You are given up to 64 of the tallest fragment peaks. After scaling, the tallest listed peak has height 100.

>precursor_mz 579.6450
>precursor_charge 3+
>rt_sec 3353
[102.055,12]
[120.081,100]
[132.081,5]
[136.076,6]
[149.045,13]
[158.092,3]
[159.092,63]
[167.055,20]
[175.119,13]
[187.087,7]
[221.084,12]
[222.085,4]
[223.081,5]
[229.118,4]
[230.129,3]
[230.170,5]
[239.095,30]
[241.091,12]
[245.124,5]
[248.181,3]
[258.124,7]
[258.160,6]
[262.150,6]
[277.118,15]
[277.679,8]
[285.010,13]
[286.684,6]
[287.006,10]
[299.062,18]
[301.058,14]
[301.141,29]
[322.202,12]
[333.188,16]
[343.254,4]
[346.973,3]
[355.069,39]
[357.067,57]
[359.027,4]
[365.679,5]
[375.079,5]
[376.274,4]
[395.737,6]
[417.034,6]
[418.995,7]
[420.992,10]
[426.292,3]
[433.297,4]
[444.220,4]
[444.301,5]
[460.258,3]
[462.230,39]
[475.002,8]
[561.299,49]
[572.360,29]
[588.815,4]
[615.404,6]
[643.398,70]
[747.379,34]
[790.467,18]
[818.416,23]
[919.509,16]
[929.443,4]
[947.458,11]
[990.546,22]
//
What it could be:
1. (tmt)-LTQAFEAWVEASR (99%)
Modified residues: a TMT 6/10/11-plex tag on the N-terminus
Error: +2.0 ppm
Intensity explained: 60%
Bond coverage: 12 of 12
From protein: Molybdenum-pterin-binding protein (DQK91_11315, A0A6P1ZGM8)
Taxon: Oceanidesulfovibrio marinus
Precursor neutral mass: 1735.913 Da
Order not shown by the fragments: none
Peak assignments:
  102.055 immonium E
  120.081 immonium F
  158.092 y1-NH3
  159.092 immonium W
  175.119 y1
  229.118 internal VE
  230.129 internal AW-CO
  230.170 cleaved tag
  245.124 y2-NH3
  258.124 internal AW
  262.150 y2
  277.118 internal FE
  333.188 y3
  343.254 b1
  365.679 y6-NH3^2
  426.292 b2-H2O
  444.220 y4-H2O
  444.301 b2
  462.230 y4
  561.299 y5
  572.360 b3
  615.404 a4
  643.398 b4
  747.379 y6
  790.467 b5
  818.416 y7
  919.509 b6
  929.443 y8-H2O
  947.458 y8
  990.546 b7

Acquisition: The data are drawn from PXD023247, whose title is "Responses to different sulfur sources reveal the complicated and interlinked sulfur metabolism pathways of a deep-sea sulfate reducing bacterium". The sample was sourced from Oceanidesulfovibrio marinus. Conditions of this sample: run type: fraction series; strain: CS1; material: cells. The digesting enzyme was trypsin. Note that the data were acquired on Q Exactive Plus with HCD fragmentation.